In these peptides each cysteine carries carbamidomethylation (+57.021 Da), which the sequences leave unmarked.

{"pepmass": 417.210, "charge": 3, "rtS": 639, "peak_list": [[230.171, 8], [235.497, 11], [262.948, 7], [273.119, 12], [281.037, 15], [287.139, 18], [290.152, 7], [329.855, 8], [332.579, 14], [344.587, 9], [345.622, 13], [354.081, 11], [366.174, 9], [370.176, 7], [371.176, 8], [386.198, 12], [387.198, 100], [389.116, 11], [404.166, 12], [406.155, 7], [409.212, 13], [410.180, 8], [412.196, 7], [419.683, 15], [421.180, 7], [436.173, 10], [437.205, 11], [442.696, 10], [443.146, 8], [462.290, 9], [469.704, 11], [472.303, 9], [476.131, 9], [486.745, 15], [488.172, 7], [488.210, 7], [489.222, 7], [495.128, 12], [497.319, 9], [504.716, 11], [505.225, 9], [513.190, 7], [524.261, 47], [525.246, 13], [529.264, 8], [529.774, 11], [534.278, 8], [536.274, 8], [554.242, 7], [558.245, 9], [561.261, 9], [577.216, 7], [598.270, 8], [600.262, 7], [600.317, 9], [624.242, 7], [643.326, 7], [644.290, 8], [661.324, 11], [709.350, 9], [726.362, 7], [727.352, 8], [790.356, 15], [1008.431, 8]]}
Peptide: KLAM(+15.99)EHHPDR, 0.99
Modified residues: oxidation on M4
Chemical formula: C52H84N18O16S
Theoretical neutral mass: 1248.6033 Da
Matched intensity: 34%
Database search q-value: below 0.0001
Organism: Caulobacter vibrioides
Order not fixed by the main ion series: A3-M4, P8-R10
Identified fragments: y2-17 (273.119), y3-17 (370.176), y3 (387.198), int. EHH (404.166), y8(2+) (504.716), y4 (524.261), y9-64(2+) (529.264), y9(2+) (561.261), y5-17 (644.290), y5 (661.324), b6 (726.362), y6 (790.356), y8 (1008.431)

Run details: organism=Caulobacter vibrioides NA1000. Sample conditions: strain: NA1000; material: whole cells. The proteins had been digested by trypsin. Run on timsTOF Pro.